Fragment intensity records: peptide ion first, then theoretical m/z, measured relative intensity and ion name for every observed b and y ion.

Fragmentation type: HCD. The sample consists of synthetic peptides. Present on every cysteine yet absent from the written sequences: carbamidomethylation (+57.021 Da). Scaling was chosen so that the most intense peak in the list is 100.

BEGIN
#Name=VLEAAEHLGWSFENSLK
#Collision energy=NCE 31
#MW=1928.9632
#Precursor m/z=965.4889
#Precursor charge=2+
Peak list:
147.113:28 y1
213.160:46 b2
260.197:16 y2
342.202:27 b3
347.229:21 y3
413.239:15 b4
461.272:32 y4
484.277:12 b5
590.314:14 y5
613.319:17 b6
659.333:19 y11++
723.854:4 y12++
737.383:16 y6
750.378:52 b7
759.373:9 y13++
794.891:20 y14++
824.415:32 y7
835.894:8 b15++
859.413:19 y15++
863.462:40 b8
892.436:3 b16++
915.955:12 y16++
920.484:23 b9
1010.494:18 y8
1067.516:100 y9
1106.563:14 b10
1180.600:52 y10
1193.595:9 b11
1317.659:41 y11
1340.663:4 b12
1446.701:15 y12
1469.706:11 b13
1517.738:14 y13
1583.749:7 b14
1588.775:6 y14
1670.781:5 b15
1717.818:6 y15
1783.865:3 b16
END

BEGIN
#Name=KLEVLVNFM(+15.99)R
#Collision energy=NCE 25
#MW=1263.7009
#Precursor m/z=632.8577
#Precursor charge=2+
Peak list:
175.119:9 y1
242.186:36 b2
322.154:4 y2
371.229:29 b3
469.223:8 y3
470.297:36 b4
512.268:2 y8++
545.802:1 b9++
568.810:6 y9++
583.266:51 y4
583.381:35 b5
682.334:73 y5
682.450:27 b6
795.418:74 y6
796.493:4 b7
894.487:47 y7
943.561:2 b8
1023.529:100 y8
1090.597:4 b9
1136.613:60 y9
END

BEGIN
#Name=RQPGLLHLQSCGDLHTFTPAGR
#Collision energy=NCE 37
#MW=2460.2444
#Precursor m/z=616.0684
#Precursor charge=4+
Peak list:
175.119:44 y1
268.161:9 b7+++
285.167:13 b2
382.220:7 b3
400.230:57 y4
401.738:48 b7++
439.241:13 b4
443.730:18 y8++
458.280:14 b8++
501.278:34 y5
522.309:23 b9++
552.325:30 b5
571.627:7 b15+++
648.346:78 y6
665.409:100 b6
674.351:10 b12++
709.828:13 y13++
731.865:82 b13++
749.394:89 y7
788.407:15 b14++
802.468:34 b7
830.399:12 y15++
886.453:19 y8
907.460:7 b16++
915.552:10 b8
1171.585:8 y11
END

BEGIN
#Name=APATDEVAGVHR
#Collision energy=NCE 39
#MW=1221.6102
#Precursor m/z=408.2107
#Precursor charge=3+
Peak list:
156.593:7 y2++
169.097:39 b2
175.119:59 y1
206.127:4 y3++
234.638:10 y4++
240.134:8 b3
312.178:36 y2
411.246:11 y3
456.209:8 b5
468.268:83 y4
492.249:3 y9++
539.305:100 y5
585.251:9 b6
638.373:21 y6
767.416:12 y7
882.443:12 y8
983.490:6 y9
1054.528:3 y10
END

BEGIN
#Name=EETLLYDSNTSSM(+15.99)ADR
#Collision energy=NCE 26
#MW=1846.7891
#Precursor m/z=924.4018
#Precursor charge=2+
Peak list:
175.119:6 y1
259.092:8 b2
290.146:3 y2
360.140:23 b3
361.183:6 y3
473.224:21 b4
508.218:3 y4
586.308:14 b5
595.250:7 y5
631.751:2 y11++
682.282:11 y6
688.293:5 y12++
744.835:3 y13++
749.372:5 b6
783.330:9 y7
795.359:1 y14++
864.399:3 b7
897.373:11 y8
984.405:27 y9
1099.432:59 y10
1166.521:1 b10
1262.495:100 y11
1375.579:37 y12
1488.663:6 y13
1589.711:2 y14
END

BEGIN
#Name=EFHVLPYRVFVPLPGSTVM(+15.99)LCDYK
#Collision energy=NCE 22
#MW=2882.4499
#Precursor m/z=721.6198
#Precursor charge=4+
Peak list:
147.113:3 y1
310.176:7 y2
349.663:1 y5++
414.177:2 b3
423.180:6 y6++
425.203:5 y3
463.256:1 b11+++
472.714:9 y7++
495.606:7 b12+++
513.246:3 b4
523.238:6 y8++
533.301:1 b13+++
566.754:4 y9++
584.659:6 b15+++
585.234:12 y4
613.670:1 b16+++
626.330:5 b5
643.791:80 y11++
680.375:1 b18+++
694.380:56 b11++
698.318:11 y5
723.382:3 b6
729.387:6 b19+++
742.906:14 b12++
767.082:1 b20+++
799.448:100 b13++
820.425:1 b21+++
845.353:35 y6
876.485:10 b15++
920.001:6 b16++
944.422:16 y7
970.525:7 b17++
1020.059:3 b18++
1045.469:7 y8
1093.577:4 b19++
1132.501:3 y9
1189.523:5 y10
1286.576:9 y11
1387.752:5 b11
END